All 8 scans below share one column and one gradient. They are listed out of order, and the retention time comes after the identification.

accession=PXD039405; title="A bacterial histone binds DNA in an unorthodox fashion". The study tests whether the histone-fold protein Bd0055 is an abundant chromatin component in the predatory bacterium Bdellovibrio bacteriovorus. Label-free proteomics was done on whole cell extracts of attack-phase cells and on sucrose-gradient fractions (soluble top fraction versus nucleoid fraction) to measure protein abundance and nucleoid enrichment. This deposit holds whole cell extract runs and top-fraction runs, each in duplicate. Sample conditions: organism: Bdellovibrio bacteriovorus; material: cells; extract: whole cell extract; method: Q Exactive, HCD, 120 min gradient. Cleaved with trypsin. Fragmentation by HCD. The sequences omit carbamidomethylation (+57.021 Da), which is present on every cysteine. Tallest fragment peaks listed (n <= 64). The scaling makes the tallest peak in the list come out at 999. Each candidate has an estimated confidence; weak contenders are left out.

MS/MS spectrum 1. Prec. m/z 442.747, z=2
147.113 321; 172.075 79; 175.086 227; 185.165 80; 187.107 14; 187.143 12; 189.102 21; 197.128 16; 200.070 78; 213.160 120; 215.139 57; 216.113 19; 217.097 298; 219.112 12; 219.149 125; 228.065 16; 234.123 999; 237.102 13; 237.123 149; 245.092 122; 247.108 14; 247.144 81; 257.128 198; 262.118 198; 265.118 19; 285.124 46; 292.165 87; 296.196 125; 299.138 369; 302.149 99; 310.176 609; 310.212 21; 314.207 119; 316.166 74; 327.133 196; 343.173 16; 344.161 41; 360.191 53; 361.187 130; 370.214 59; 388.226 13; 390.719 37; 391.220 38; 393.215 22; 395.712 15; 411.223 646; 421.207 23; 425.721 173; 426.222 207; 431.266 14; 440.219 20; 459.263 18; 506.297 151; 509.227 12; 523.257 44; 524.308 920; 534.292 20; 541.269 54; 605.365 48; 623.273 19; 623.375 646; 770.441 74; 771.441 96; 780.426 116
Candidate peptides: {"NFVLTYK": "high"}
Annotation:
m/z 147.113: y1
m/z 185.165: internal VL-CO
m/z 187.143: internal LT-CO
m/z 197.128: internal LT-H2O
m/z 213.160: internal VL
m/z 215.139: internal LT
m/z 219.149: internal FV-CO
m/z 234.123: a2
m/z 237.123: internal TY-CO
m/z 245.092: b2-NH3
m/z 247.108: internal TY-H2O
m/z 247.144: internal FV
m/z 262.118: b2
m/z 265.118: internal TY
m/z 292.165: y2-H2O
m/z 296.196: internal VLT-H2O
m/z 310.176: y2
m/z 314.207: internal VLT
m/z 343.173: b3-H2O
m/z 344.161: b3-NH3
m/z 361.187: b3
m/z 393.215: y3-H2O
m/z 411.223: y3
m/z 506.297: y4-H2O
m/z 524.308: y4
m/z 605.365: y5-H2O
m/z 623.375: y5
m/z 770.441: y6
Recorded at 83.2 min

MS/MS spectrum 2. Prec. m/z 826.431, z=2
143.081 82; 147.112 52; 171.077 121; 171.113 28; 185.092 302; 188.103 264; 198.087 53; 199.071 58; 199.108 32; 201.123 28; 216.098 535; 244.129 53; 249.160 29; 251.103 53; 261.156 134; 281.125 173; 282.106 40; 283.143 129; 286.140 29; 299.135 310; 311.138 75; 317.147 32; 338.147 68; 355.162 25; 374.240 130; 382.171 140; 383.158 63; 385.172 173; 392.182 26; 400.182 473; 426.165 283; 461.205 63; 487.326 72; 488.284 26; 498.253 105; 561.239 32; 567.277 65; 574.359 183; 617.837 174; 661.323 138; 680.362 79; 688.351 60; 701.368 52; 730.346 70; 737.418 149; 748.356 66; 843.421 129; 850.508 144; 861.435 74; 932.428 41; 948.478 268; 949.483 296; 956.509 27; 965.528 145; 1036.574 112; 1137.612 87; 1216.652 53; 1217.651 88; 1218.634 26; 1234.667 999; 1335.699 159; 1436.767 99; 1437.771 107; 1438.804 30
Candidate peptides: {"NTTTPTADLYSILNK": "high"}
Annotation:
m/z 147.112: y1
m/z 171.113: internal TP-CO
m/z 188.103: a2
m/z 198.087: b2-H2O
m/z 199.071: b2-NH3
m/z 199.108: internal TP
m/z 201.123: internal SI
m/z 216.098: b2
m/z 244.129: y2-NH3
m/z 251.103: internal YS
m/z 261.156: y2
m/z 299.135: b3-H2O
m/z 317.147: b3
m/z 374.240: y3
m/z 385.172: internal PTAD
m/z 392.182: internal DLY
m/z 400.182: b4-H2O
m/z 487.326: y4
m/z 498.253: internal PTADL
m/z 574.359: y5
m/z 617.837: y11^2
m/z 661.323: internal PTADLY
m/z 737.418: y6
m/z 850.508: y7
m/z 965.528: y8
m/z 1036.574: y9
m/z 1137.612: y10
m/z 1216.652: y11-H2O
m/z 1217.651: y11-NH3
m/z 1234.667: y11
m/z 1335.699: y12
m/z 1436.767: y13
m/z 1437.771: y13+i
Recorded at 121.0 min

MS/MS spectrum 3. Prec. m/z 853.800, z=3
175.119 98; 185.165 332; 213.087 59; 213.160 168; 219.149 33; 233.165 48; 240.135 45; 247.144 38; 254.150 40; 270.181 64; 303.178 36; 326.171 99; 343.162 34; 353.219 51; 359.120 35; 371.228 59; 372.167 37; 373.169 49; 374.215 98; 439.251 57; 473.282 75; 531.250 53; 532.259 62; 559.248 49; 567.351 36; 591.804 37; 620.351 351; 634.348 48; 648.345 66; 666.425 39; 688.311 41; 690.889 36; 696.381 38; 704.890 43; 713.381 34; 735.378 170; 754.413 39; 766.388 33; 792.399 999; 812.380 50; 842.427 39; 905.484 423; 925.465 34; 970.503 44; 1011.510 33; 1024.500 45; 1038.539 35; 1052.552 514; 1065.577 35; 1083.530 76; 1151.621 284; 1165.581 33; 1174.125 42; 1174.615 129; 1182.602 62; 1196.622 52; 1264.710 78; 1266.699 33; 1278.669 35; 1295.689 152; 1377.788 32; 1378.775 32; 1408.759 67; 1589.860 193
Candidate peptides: {"IVGTLNDEKPDIIVFLGDFVAQR": "high"}
Annotation:
m/z 175.119: y1
m/z 185.165: a2
m/z 213.087: internal PD
m/z 213.160: b2
m/z 219.149: internal VF-CO
m/z 247.144: internal VF
m/z 270.181: b3
m/z 303.178: y2
m/z 326.171: internal PDI
m/z 343.162: internal LND
m/z 353.219: b4-H2O
m/z 359.120: internal NDE
m/z 371.228: b4
m/z 373.169: internal DEK
m/z 374.215: y3
m/z 473.282: y4
m/z 591.804: b11^2
m/z 620.351: y5
m/z 648.345: b12^2
m/z 696.381: b13-NH3^2
m/z 704.890: b13^2
m/z 713.381: b7
m/z 735.378: y6
m/z 792.399: y7
m/z 842.427: b8
m/z 905.484: y8
m/z 1038.539: y18^2
m/z 1052.552: y9
m/z 1151.621: y10
m/z 1165.581: b11-NH3
m/z 1174.125: y21^2
m/z 1182.602: b11
m/z 1264.710: y11
m/z 1278.669: b12-NH3
m/z 1295.689: b12
m/z 1377.788: y12
m/z 1408.759: b13
m/z 1589.860: y14
Recorded at 136.8 min

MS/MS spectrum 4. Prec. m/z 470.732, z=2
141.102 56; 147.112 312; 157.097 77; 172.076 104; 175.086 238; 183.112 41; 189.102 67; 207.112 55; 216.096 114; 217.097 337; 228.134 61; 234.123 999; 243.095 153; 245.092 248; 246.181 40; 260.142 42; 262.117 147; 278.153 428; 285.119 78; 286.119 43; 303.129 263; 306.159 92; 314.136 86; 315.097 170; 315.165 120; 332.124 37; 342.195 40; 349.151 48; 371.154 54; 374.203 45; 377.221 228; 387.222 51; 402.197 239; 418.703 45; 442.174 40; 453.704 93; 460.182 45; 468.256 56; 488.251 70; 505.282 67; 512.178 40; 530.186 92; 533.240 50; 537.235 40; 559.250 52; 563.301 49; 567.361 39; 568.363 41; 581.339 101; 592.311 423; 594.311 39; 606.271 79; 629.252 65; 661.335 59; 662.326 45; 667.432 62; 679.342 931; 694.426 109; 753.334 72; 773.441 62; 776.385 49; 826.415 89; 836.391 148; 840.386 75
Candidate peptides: {"NFSSQVMK": "high"}
Annotation:
m/z 147.112: y1
m/z 216.096: internal SQ
m/z 228.134: internal QV
m/z 234.123: a2
m/z 245.092: b2-NH3
m/z 260.142: y2-H2O
m/z 262.117: b2
m/z 278.153: y2
m/z 285.119: internal SSQ-H2O
m/z 303.129: internal SSQ
m/z 315.165: internal SQV
m/z 332.124: b3-NH3
m/z 349.151: b3
m/z 377.221: y3
m/z 402.197: internal SSQV
m/z 488.251: y4-NH3
m/z 505.282: y4
m/z 592.311: y5
m/z 661.335: y6-H2O
m/z 679.342: y6
m/z 826.415: y7
Recorded at 55.8 min

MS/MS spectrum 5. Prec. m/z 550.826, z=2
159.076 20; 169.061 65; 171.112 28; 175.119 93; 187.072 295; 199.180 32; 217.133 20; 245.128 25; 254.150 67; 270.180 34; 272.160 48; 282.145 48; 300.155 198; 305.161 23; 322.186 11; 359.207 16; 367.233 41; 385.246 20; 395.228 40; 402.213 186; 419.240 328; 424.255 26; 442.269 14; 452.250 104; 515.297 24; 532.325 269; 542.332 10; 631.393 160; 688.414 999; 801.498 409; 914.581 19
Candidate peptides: {"EGLLGVIPFR": "high"}
Annotation:
m/z 159.076: a2
m/z 169.061: b2-H2O
m/z 171.112: internal GL
m/z 175.119: y1
m/z 187.072: b2
m/z 217.133: internal PF-CO
m/z 245.128: internal PF
m/z 270.180: internal LGV
m/z 272.160: a3
m/z 282.145: b3-H2O
m/z 300.155: b3
m/z 305.161: y2-NH3
m/z 322.186: y2
m/z 367.233: internal GVIP
m/z 395.228: b4-H2O
m/z 402.213: y3-NH3
m/z 419.240: y3
m/z 452.250: b5-H2O
m/z 515.297: y4-NH3
m/z 532.325: y4
m/z 631.393: y5
m/z 688.414: y6
m/z 801.498: y7
m/z 914.581: y8
Recorded at 129.2 min

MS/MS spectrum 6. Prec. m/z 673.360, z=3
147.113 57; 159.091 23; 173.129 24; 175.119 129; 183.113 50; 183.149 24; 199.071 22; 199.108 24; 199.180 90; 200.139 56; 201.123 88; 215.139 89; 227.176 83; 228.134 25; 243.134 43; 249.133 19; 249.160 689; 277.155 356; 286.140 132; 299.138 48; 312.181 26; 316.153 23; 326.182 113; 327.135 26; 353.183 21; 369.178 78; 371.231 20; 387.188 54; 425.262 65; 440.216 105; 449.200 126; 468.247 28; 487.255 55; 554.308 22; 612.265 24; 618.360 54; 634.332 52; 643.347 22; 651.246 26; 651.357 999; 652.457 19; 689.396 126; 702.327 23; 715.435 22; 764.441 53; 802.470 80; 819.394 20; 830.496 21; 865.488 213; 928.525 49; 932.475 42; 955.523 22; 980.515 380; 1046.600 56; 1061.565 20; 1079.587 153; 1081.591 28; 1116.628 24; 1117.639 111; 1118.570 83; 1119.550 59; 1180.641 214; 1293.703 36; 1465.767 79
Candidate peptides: {"LYYIGDITVDTIPEIHR": "high"}
Annotation:
m/z 173.129: internal TV-CO
m/z 175.119: y1
m/z 183.113: internal TV-H2O
m/z 201.123: internal TV
m/z 215.139: internal IT
m/z 243.134: internal EI
m/z 249.160: a2
m/z 277.155: b2
m/z 286.140: internal IGD
m/z 299.138: internal YY-CO
m/z 312.181: y2
m/z 316.153: internal TVD
m/z 326.182: y5^2
m/z 327.135: internal YY
m/z 387.188: internal GDIT
m/z 425.262: y3
m/z 440.216: b3
m/z 449.200: internal YIGD
m/z 554.308: y4
m/z 634.332: y5-NH3
m/z 651.357: y5
m/z 764.441: y6
m/z 865.488: y7
m/z 980.515: y8
m/z 1061.565: y9-H2O
m/z 1079.587: y9
m/z 1180.641: y10
m/z 1293.703: y11
m/z 1465.767: y13
Recorded at 124.9 min

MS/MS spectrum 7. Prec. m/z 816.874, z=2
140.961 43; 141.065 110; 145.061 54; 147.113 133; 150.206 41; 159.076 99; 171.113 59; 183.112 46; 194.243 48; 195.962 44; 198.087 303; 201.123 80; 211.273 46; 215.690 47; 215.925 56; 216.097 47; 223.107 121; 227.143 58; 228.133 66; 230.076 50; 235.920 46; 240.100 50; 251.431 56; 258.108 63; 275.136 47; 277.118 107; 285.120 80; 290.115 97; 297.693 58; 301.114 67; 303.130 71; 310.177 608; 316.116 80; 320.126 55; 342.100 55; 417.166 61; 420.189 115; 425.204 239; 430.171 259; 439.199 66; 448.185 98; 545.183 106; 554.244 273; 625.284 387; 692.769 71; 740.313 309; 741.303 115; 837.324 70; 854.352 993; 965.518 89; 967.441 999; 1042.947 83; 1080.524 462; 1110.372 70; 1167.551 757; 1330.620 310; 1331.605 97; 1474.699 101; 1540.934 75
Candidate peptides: {"GTGSYSLLNDAEDYK": "high"}
Annotation:
m/z 141.065: b2-H2O
m/z 145.061: internal GS
m/z 147.113: y1
m/z 159.076: b2
m/z 183.112: internal SL-H2O
m/z 198.087: b3-H2O
m/z 201.123: internal SL
m/z 216.097: b3
m/z 228.133: internal LN
m/z 230.076: internal ND
m/z 275.136: a4
m/z 285.120: b4-H2O
m/z 301.114: internal NDA
m/z 303.130: b4
m/z 310.177: y2
m/z 316.116: internal DAE
m/z 425.204: y3
m/z 448.185: b5-H2O
m/z 554.244: y4
m/z 625.284: y5
m/z 740.313: y6
m/z 837.324: y7-NH3
m/z 854.352: y7
m/z 967.441: y8
m/z 1080.524: y9
m/z 1167.551: y10
m/z 1330.620: y11
Recorded at 100.4 min

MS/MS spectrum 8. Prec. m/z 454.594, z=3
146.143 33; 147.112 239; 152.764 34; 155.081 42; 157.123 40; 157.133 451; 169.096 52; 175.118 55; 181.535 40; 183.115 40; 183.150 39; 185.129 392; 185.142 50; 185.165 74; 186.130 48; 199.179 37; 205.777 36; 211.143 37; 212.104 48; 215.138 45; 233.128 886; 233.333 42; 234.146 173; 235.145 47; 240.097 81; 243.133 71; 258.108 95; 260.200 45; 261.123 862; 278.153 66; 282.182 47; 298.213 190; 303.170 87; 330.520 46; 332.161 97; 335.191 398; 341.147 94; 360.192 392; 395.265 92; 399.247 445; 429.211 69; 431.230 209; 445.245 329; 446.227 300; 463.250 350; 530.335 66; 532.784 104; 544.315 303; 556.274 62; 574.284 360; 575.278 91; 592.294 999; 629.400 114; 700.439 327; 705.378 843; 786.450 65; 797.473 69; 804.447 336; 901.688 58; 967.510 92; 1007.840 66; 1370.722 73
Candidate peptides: {"ALIPYVIEQTSK": "high"}
Annotation:
m/z 147.112: y1
m/z 157.133: a2
m/z 183.150: internal IP-CO
m/z 185.129: b2
m/z 186.130: b2+i
m/z 211.143: internal IP
m/z 215.138: internal IE-CO
m/z 233.128: internal PY-CO
m/z 234.146: y2
m/z 240.097: internal EQ-H2O
m/z 243.133: internal IE
m/z 258.108: internal EQ
m/z 261.123: internal PY
m/z 298.213: b3
m/z 335.191: y3
m/z 360.192: internal PYV
m/z 395.265: b4
m/z 445.245: y4-H2O
m/z 446.227: y4-NH3
m/z 463.250: y4
m/z 532.784: y9^2
m/z 574.284: y5-H2O
m/z 592.294: y5
m/z 705.378: y6
m/z 804.447: y7
m/z 967.510: y8
Recorded at 113.7 min